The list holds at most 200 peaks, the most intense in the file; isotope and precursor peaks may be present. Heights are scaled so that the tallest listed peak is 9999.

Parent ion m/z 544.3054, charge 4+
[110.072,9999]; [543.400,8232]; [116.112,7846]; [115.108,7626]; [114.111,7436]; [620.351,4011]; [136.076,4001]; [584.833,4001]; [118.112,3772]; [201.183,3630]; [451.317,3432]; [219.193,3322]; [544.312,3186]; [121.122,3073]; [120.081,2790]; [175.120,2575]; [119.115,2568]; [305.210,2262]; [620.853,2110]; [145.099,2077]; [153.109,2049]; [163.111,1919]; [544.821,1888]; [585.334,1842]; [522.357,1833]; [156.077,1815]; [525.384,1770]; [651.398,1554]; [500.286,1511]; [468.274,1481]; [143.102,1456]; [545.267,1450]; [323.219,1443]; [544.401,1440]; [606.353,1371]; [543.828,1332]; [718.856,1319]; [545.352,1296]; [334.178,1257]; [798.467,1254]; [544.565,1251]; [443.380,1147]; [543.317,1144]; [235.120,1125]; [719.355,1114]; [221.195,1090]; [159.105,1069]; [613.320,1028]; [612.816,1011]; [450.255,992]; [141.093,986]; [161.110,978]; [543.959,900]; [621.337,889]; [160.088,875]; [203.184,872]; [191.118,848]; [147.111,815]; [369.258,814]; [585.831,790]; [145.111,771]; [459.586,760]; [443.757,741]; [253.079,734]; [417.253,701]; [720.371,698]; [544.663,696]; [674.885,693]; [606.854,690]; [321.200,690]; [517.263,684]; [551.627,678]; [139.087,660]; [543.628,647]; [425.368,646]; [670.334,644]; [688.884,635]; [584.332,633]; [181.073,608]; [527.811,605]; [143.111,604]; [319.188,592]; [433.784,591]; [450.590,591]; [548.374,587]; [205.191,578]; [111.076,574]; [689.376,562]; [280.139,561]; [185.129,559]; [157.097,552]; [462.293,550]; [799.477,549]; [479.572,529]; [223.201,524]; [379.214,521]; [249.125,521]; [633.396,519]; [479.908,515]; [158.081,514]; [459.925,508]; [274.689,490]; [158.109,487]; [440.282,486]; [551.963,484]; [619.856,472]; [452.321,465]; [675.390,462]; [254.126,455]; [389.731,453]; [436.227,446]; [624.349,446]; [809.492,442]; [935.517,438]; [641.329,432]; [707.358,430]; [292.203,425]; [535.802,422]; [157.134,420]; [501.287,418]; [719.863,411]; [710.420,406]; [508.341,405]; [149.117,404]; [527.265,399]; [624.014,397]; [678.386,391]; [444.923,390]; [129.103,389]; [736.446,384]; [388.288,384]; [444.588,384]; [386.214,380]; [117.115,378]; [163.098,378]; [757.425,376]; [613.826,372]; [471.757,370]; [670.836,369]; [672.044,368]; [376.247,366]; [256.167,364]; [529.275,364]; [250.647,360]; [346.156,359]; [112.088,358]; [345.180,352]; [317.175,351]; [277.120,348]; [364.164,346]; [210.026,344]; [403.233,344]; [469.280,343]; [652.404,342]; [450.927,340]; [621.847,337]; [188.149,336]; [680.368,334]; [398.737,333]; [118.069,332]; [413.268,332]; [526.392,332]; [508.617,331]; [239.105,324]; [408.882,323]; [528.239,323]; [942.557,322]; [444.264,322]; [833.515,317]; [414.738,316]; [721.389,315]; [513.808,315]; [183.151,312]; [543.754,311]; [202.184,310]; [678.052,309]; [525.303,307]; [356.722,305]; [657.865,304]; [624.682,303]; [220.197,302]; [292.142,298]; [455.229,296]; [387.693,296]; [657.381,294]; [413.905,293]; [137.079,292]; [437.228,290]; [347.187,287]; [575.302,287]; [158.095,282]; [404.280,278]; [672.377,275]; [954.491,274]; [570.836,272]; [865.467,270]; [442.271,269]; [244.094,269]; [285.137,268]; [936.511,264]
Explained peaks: imm(H) at 110.072 | imm(H)+i at 111.076 | tag reporter at 114.111 | tag reporter at 115.108 | tag reporter at 116.112 | tag reporter at 117.115 | tag reporter at 118.112 | tag reporter at 119.115 | tag reporter at 121.122 | whole tag at 305.210 | b(1)²⁺ at 369.258 | b(2)²⁺ at 433.784 | y(1) at 451.317 | y(1)+i at 452.321 | b(7)³⁺ at 459.586 | b(7)³⁺+i at 459.925 | b(3)²⁺ at 462.293 | y(5)²⁺ at 468.274 | b(8)³⁺ at 508.617 | y(2) at 522.357 | b(4)²⁺ at 527.811 | prec⁴⁺ at 544.312 | prec⁴⁺+i at 544.565 | b(9)³⁺ at 551.627 | b(9)³⁺+i at 551.963 | b(10)³⁺ at 575.302 | b(5)²⁺ at 584.833 | b(5)²⁺+i at 585.334 | b(5)²⁺+2i at 585.831 | b(6)²⁺ at 620.351 | b(6)²⁺+i at 620.853 | y(3)-H2O at 633.396 | y(3) at 651.398 | y(3)+i at 652.404 | b(7)-NH3²⁺ at 680.368 | b(7)²⁺ at 688.884 | y(4) at 798.467 | y(4)+i at 799.477 | y(5) at 935.517
Likeliest peptide: (itraq8)-K(itraq8)EGMNAHFEAK(itraq8)
Match confidence: 0.99
PTMs: an iTRAQ 8-plex tag on the N-terminus, an iTRAQ 8-plex tag on K1 and an iTRAQ 8-plex tag on K11; Calculated mass: 2173.2082 Da; Mass error: -7.2 ppm; Matched intensity: 41%; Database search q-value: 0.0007; Neutral mass: 2173.192 Da; Peptide ends: one end was not made by the enzyme

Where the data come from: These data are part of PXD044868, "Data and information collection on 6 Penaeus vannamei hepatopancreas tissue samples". Sample source (organism): Penaeus vannamei. Conditions of this sample: material: hepatopancreas; treatment: white spot syndrome virus infection; time: 12 h post infection. The digesting enzyme was trypsin. Measured on Q Exactive HF.